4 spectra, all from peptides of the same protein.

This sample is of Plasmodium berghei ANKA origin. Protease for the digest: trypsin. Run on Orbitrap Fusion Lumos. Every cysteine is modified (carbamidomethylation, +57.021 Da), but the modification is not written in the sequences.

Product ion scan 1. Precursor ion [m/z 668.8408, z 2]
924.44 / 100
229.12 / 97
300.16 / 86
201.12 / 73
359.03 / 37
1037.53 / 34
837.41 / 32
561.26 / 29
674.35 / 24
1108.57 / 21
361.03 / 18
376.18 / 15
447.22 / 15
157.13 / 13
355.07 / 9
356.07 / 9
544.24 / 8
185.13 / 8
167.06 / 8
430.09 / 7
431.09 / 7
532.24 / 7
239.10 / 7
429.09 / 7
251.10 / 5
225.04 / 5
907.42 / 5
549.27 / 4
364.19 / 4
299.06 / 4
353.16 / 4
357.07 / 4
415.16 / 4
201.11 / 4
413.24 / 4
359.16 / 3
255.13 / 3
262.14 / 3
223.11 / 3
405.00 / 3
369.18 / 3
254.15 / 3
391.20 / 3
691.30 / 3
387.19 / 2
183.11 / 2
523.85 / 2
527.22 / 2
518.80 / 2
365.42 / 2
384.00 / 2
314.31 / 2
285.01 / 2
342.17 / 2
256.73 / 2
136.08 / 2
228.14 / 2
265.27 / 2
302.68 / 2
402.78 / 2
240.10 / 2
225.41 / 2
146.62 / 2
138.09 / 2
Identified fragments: 136.08 is imm. Y | 157.13 is LA-CO internal | 185.13 is LA internal | 201.12 is a2 | 223.11 is SY-CO internal | 228.14 is IN internal | 229.12 is b2 | 251.10 is SY internal | 262.14 is y2 | 300.16 is b3 | 359.16 is y3-NH3 | 364.19 is ISY internal | 376.18 is y3 | 391.20 is YIN internal | 413.24 is b4 | 415.16 is NAND internal | 447.22 is y4 | 544.24 is y5-NH3 | 561.26 is y5 | 674.35 is y6 | 837.41 is y7 | 907.42 is y8-NH3 | 924.44 is y8 | 1037.53 is y9 | 1108.57 is y10
Suggested sequence: DLAISYINANDK, probability 99%

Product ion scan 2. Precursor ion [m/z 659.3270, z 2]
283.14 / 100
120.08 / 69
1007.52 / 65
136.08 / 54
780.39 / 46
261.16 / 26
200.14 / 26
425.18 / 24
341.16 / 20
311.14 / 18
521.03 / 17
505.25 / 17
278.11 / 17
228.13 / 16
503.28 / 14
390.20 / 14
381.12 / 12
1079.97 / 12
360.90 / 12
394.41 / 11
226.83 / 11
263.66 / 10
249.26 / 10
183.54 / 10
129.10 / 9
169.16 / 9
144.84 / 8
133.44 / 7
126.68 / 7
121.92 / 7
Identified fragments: 120.08 is imm. F | 129.10 is y1-H2O | 136.08 is imm. Y | 200.14 is NI-CO internal | 228.13 is NI internal | 261.16 is y2 | 278.11 is YN internal | 283.14 is a2 | 311.14 is b2 | 390.20 is y3 | 425.18 is b3 | 503.28 is y4 | 505.25 is NIYN internal | 780.39 is y6 | 1007.52 is y8
Suggested sequence: FYNIYNLENK, probability 99%

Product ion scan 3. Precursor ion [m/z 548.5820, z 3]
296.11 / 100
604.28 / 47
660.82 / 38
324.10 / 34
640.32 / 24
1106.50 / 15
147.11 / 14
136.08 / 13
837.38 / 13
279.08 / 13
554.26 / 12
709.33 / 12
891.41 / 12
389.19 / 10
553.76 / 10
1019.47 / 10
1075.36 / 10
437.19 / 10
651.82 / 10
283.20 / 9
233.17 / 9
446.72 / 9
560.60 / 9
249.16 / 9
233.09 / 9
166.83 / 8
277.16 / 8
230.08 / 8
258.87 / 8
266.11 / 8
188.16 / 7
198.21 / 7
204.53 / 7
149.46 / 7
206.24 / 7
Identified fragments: 136.08 is imm. Y | 147.11 is y1 | 249.16 is YI-CO internal | 277.16 is YI internal | 296.11 is a2 | 324.10 is b2 | 389.19 is y6++ | 437.19 is b3 | 553.76 is y9++ | 554.26 is y9++ isotope | 604.28 is y10++ | 640.32 is y5 | 651.82 is y11-H2O++ | 660.82 is y11++ | 891.41 is y7 | 1019.47 is y8 | 1106.50 is y9
Suggested sequence: CYITSQNHGYCLK, probability 99%

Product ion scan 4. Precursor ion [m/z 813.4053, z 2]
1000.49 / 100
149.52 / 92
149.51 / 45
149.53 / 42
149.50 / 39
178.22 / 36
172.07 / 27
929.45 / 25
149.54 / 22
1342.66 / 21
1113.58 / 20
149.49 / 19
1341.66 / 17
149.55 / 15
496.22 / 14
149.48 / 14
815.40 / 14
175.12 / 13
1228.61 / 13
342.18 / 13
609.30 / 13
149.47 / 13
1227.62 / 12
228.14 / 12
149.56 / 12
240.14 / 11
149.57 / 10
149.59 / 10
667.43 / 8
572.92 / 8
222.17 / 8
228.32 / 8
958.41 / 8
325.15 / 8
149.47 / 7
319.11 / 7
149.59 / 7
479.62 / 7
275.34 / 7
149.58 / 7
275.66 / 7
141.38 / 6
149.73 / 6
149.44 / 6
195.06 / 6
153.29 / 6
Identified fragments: 172.07 is b2 | 175.12 is y1 | 342.18 is NIN internal | 496.22 is b5-NH3 | 609.30 is b6-NH3 | 815.40 is y6 | 929.45 is y7 | 1000.49 is y8 | 1113.58 is y9 | 1227.62 is y10 | 1228.61 is y10 isotope | 1341.66 is y11 | 1342.66 is y11 isotope
Suggested sequence: GNINNIANNSYYIR, probability 99%

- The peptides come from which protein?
  carbamoyl-phosphate synthase (ammonia) (PBANKA_1406700, A0A509ARA6).